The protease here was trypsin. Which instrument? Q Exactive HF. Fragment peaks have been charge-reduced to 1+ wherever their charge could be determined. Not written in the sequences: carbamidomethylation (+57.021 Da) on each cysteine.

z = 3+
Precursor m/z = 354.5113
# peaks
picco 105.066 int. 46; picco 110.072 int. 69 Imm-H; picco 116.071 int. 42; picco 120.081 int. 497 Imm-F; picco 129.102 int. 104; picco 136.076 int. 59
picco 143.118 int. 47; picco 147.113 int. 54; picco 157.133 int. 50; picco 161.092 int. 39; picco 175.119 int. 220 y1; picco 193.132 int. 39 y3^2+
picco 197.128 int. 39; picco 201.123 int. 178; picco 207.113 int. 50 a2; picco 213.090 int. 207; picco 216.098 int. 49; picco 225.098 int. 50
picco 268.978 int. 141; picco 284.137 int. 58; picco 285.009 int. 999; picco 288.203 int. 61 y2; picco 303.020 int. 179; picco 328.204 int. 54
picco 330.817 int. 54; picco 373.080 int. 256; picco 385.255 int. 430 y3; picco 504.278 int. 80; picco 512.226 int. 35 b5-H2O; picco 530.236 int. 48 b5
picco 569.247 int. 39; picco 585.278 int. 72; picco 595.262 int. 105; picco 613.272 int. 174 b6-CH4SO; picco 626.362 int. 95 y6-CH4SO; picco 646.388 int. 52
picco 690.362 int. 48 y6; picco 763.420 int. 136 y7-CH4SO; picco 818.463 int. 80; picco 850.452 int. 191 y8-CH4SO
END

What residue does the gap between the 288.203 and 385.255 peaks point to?
The peaks are 97.052 apart, matching proline (P) with residue mass 97.053.

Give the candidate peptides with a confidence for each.
FSHGTM(ox)PLR - very high, 99%

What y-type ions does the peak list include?
y1, y2, y3 and y6.

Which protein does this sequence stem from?
Very-long-chain enoyl-CoA reductase (TECR, Q9NZ01), residues 151 to 159.

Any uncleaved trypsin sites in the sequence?
The peptide contains none.